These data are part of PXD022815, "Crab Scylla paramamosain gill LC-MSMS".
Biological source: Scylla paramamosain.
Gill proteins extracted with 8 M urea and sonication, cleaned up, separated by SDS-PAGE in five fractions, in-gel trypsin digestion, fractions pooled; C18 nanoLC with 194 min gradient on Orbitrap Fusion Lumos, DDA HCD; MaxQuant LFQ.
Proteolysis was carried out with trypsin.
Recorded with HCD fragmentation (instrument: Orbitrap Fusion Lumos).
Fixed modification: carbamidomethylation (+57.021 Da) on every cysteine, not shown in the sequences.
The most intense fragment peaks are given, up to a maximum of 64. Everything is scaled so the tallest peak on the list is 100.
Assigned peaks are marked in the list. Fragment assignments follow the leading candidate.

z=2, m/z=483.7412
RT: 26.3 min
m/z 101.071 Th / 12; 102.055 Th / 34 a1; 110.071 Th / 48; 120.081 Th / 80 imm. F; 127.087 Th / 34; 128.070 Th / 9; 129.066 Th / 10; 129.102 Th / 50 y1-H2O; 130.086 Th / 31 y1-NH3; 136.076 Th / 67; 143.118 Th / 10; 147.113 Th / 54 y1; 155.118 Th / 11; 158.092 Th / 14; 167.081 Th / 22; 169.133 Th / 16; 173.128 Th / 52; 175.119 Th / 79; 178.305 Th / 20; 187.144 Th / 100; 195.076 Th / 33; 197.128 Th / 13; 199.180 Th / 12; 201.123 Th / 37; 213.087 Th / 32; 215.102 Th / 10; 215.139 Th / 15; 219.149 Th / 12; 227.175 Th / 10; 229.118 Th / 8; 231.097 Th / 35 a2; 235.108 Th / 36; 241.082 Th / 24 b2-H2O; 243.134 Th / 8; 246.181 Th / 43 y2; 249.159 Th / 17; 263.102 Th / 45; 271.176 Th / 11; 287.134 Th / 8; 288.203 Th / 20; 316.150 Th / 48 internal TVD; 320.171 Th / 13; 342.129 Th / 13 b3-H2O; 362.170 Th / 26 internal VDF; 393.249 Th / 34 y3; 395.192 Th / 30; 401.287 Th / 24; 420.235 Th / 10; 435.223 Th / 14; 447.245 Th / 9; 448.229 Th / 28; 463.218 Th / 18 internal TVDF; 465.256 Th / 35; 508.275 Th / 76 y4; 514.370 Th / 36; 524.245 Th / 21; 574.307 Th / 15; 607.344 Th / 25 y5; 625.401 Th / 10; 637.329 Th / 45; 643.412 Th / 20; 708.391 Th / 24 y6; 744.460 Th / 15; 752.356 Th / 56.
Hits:
1. EETVDFVK, 99%
Mods: none | Calculated mass: 965.4706 Da | Error: -2.8 ppm | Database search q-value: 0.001 | Source protein: Proteasome subunit beta (O3P69_017839, A0AAW0TIU8) | Residues the ladder does not order: none